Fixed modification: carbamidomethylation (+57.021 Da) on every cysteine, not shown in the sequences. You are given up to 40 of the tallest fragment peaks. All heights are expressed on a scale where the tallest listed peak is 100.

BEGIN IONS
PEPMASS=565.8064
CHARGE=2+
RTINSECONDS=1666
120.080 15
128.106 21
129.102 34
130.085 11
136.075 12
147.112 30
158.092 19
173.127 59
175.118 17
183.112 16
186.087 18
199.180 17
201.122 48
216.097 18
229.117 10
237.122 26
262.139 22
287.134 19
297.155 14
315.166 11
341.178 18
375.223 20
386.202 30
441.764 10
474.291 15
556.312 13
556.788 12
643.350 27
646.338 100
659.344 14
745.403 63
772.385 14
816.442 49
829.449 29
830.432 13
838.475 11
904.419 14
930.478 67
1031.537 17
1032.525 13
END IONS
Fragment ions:
y1	147.112
y2	262.139
y3	375.223
y4	474.291
y6	646.338
y7	745.403
y8	816.442
y9	930.478
y10	1031.537
b2	201.122
b3	315.166
b4	386.202
y1-H2O	129.102
y1-NH3	130.085
b2-H2O	183.112
b3-H2O	297.155
a2	173.127
int. NA-CO	158.092
int. NA	186.087
int. TN	216.097
int. ID	229.117
int. TNA	287.134
Candidate: VTNAVGDVIDK [very strong, 99%]
Mods: none | Formula: C48H83N13O18 | Intensity explained: 70% | Bonds covered: 9 of 10 | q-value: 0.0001 | Order not fixed by the main ion series: G6-D7

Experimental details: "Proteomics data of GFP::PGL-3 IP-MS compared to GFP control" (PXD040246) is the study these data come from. The biological source of the sample is Caenorhabditis elegans. Embryo extracts incubated with GFP-Trap beads, washed, boiled in SDS buffer, SDS-PAGE and in-gel digestion; nanoLC (C18, 73-min gradient) on Orbitrap Exploris 480 with FAIMS Pro (CV -45/-65), DDA, label-free quantification. Sample conditions: material: embryos; treatment: heat stress (26 °C); extract: GFP-Trap immunoprecipitation. enzyme=trypsin. Tandem mass spectra were obtained on Orbitrap Exploris 480 by means of HCD fragmentation.